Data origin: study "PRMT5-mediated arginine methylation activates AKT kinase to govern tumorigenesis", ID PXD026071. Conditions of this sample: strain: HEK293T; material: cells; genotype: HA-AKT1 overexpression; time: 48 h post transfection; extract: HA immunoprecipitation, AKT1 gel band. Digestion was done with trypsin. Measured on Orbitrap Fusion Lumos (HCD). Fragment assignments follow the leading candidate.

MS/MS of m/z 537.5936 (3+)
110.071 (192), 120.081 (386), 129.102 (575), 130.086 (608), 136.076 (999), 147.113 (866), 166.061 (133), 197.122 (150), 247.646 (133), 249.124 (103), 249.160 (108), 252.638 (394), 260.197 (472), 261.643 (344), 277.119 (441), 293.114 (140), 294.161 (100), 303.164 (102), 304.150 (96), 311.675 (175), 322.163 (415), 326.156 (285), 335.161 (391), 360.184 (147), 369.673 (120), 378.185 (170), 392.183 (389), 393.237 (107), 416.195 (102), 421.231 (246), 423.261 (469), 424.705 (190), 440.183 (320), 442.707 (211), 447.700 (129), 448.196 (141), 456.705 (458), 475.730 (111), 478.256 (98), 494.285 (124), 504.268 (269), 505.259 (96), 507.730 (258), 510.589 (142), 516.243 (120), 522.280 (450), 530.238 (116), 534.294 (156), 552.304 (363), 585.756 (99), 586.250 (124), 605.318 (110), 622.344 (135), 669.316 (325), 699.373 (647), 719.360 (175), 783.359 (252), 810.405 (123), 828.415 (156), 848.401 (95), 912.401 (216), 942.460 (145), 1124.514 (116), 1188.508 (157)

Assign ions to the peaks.
* 147.113 = y1 +K
* 260.197 = y2 +L
* 423.261 = y3 +Y
* 552.304 = y4 +E
* 699.373 = y5 +F
* 828.415 = y6 +E
* 942.460 = y7 +N
* 166.061 = b1 +[Formyl]-H
* 322.163 = b2 +R
* 421.231 = b3 +V
* 522.280 = b4 +T
* 261.643 = b4 2+
* 669.316 = b5 +M[Oxidation]
* 335.161 = b5 2+
* 783.359 = b6 +N
* 392.183 = b6 2+
* 912.401 = b7 +E
* 456.705 = b7 2+
* 530.238 = b8 2+ +F
* 1188.508 = b9 +E
* 129.102 = y1-H2O
* 130.086 = y1-NH3
* 534.294 = y4-H2O
* 810.405 = y6-H2O
* 304.150 = b2-H2O
* 504.268 = b4-H2O
* 252.638 = b4-H2O 2+
* 605.318 = b5-CH4SO
* 326.156 = b5-H2O 2+
* 719.360 = b6-CH4SO
* 848.401 = b7-CH4SO
* 447.700 = b7-H2O 2+
* 448.196 = b7-NH3 2+
* 1124.514 = b9-CH4SO
* 585.756 = b9-H2O 2+
* 586.250 = b9-NH3 2+
* 393.237 = a3
* 494.285 = a4
* 249.124 = internal EF-CO
* 277.119 = internal EF
* 293.114 = internal EY
* 440.183 = internal FEY
* 110.071 = imm(H)
* 120.081 = imm(F)
* 136.076 = imm(Y)

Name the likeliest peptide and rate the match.
- [Formyl]-HRVTM[Oxidation]NEFEYLK (90%)